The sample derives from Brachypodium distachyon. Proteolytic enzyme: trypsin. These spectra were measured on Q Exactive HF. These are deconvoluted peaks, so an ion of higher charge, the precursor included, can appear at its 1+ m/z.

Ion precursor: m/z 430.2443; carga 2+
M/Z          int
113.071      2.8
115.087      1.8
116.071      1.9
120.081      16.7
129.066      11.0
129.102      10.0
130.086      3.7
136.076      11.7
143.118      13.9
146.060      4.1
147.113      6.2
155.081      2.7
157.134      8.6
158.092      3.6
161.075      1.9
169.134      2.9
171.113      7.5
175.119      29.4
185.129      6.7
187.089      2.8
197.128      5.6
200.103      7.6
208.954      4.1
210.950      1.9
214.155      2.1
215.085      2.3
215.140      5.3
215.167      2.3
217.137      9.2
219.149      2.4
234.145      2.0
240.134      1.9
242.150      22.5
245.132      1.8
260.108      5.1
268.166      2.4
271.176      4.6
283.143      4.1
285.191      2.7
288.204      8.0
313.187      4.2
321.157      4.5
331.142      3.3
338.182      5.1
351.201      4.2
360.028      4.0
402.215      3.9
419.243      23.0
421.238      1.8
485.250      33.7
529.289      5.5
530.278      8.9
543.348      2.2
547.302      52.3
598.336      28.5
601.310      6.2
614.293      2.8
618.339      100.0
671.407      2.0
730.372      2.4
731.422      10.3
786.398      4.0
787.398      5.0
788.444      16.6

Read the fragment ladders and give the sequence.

Taking the precursor at m/z 430.2443 with its charge of 2+, we get a neutral mass of 858.474 Da.

The y series is read from the C-terminus and starts from water plus a proton (19.018):
y1 175.119: +156.101 = R
y2 288.204: +113.085 = L/I
y3 419.243: +131.039 = M
y4 547.302: +128.059 = Q
y5 618.339: +71.037 = A
y6 731.422: +113.083 = L/I
y7 788.444: +57.022 = G
MH+ minus the last y ion: 71.04 = A

The b series is read from the N-terminus and starts from a proton (1.007):
b? 129.066: +128.059 = tentatively Q, or A + G, order unknown
b? 242.150: +113.084 = L/I
b? 313.187: +71.037 = A

Record: peptide AGLAQMLR, matched; mass 858.475 Da, calculated. Note that the steps do not separate L from I.

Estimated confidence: 0.99
Assigned peaks:
129.066  b2
143.118  GL-CO internal
157.134  LA-CO internal
158.092  y1-NH3
171.113  GL internal
175.119  y1
185.129  LA internal
200.103  AQ internal
214.155  a3
217.137  ML-CO internal
242.150  b3
245.132  ML internal
260.108  QM internal
271.176  y2-NH3
285.191  a4
288.204  y2
313.187  b4
331.142  AQM internal
402.215  y3-NH3
419.243  y3
421.238  precursor-H2O++
529.289  y4-H2O
530.278  y4-NH3
547.302  y4
601.310  y5-NH3
618.339  y5
731.422  y6
788.444  y7